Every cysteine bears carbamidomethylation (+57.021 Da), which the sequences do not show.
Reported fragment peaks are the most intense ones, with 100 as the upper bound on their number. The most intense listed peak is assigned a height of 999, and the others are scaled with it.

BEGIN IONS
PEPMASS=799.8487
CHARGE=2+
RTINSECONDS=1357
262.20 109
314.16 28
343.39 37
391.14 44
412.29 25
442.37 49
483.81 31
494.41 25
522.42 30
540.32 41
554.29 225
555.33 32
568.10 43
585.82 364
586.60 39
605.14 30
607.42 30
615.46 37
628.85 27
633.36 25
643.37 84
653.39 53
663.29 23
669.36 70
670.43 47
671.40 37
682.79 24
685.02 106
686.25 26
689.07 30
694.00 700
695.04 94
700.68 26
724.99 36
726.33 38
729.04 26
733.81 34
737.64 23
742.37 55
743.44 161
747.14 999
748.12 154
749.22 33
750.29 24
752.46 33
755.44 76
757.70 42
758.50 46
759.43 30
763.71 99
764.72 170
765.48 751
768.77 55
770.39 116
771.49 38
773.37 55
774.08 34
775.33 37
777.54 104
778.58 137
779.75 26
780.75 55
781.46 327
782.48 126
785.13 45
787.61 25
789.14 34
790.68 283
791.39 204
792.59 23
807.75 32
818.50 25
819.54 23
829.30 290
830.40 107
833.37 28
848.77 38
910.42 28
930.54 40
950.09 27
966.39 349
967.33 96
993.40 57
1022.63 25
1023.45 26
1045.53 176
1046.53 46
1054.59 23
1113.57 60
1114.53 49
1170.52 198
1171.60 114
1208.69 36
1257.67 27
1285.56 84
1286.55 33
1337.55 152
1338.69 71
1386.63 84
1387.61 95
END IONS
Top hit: IVTDGFHCDYESR
Certainty: 99%
Modifications: only the fixed ones
Monoisotopic mass: 1597.6831 Da
Error: -0.2 ppm
Share of listed intensity explained: 45%
Bond coverage: 10 of 12
Stretches of unproven order: G5-F6, S12-R13
Fragment matches: [(262.20, "y2"), (314.16, "b3"), (391.14, "y3"), (554.29, "y4"), (555.33, "y4 M+1"), (585.82, "y9 2+"), (633.36, "b6"), (643.37, "y10 2+"), (669.36, "y5"), (685.02, "y11-H2O 2+"), (694.00, "y11 2+"), (742.37, "a7"), (743.44, "y12 2+"), (752.46, "b7-H2O"), (770.39, "b7"), (771.49, "b7 M+1"), (790.68, "precursor-H2O 2+"), (829.30, "y6"), (830.40, "y6 M+1"), (930.54, "b8"), (966.39, "y7"), (967.33, "y7 M+1"), (1045.53, "b9"), (1046.53, "b9 M+1"), (1170.52, "y9"), (1171.60, "y9 M+1"), (1285.56, "y10"), (1286.55, "y10 M+1"), (1337.55, "b11"), (1338.69, "b11 M+1"), (1386.63, "y11")]

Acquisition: Species of origin: Eubacterium limosum. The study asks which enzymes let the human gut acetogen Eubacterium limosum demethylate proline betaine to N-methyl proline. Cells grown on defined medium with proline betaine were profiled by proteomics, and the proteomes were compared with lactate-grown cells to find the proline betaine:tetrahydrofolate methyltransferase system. Conditions of this sample: strain: ATCC 8486; material: cells; medium: defined medium with 50 mM proline betaine; treatment: growth substrate proline betaine. Proteins were digested with trypsin. Spectra from Orbitrap Fusion. Expect fragment mass errors of up to 0.5 m/z.